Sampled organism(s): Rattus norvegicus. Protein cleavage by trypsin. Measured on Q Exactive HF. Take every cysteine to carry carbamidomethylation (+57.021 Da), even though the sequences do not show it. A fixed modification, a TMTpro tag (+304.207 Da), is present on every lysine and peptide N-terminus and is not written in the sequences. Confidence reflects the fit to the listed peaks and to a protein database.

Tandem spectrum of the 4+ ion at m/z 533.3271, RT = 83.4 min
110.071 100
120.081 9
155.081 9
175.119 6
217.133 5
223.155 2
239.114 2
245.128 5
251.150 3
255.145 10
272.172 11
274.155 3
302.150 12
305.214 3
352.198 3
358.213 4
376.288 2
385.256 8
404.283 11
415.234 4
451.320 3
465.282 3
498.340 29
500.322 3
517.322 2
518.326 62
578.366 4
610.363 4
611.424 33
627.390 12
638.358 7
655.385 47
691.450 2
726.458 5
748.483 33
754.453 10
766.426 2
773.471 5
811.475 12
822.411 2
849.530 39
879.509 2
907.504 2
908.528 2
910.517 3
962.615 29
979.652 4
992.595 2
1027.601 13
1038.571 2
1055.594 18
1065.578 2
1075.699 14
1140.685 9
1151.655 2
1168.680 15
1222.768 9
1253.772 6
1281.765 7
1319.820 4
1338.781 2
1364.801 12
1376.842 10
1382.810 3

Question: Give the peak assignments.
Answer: immonium H 110.07, immonium F 120.08, internal GP 155.08, y1 175.12, internal PF-CO 217.13, internal HL-CO 223.16, internal TH 239.11, internal PF 245.13, internal HL 251.15, y2-NH3 255.15, y2 272.17, internal GPF 302.15, whole tag 305.21, internal LTH 352.20, internal PFL 358.21, a1 376.29, y3 385.26, b1 404.28, internal GPFL 415.23, internal LLTH 465.28, y4 498.34, b2 518.33, y5 611.42, a3 627.39, b3-NH3 638.36, b3 655.39, a4 726.46, y6 748.48, b4 754.45, b5 811.48, y7 849.53, b6 908.53, y8 962.62, a7 1027.60, b7-NH3 1038.57, b7 1055.59, y9 1075.70, a8 1140.69, b8-NH3 1151.66, b8 1168.68, y10 1222.77, a9 1253.77, b9 1281.77, y11 1319.82, b10-H2O 1364.80, y12 1376.84, b10 1382.81

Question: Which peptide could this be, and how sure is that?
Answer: VNHVGPFLLTHLLLPR (prob. 99%)

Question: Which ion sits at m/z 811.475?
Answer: The peak at m/z 811.475 comes from b5, that is, the first 5 residues (VNHVG), charge 1+.